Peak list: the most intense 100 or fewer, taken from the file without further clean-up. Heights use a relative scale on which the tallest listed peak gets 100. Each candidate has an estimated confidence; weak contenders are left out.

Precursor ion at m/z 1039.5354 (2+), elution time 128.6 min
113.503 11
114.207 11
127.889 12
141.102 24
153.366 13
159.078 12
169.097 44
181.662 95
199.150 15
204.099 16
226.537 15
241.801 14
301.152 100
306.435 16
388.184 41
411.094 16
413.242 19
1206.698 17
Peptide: SATDALIAVSEYALATLSPAGG
Certainty: low, 60%
Observed mass: 2077.056 Da
Fragment annotation: y3 = 204.099, y4 = 301.152, y5 = 388.184, b2 = 159.078, int DALI = 413.242

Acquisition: The sample was prepared from Mycobacterium tuberculosis H37Rv. The sample was digested using trypsin. Instrument = Orbitrap Eclipse.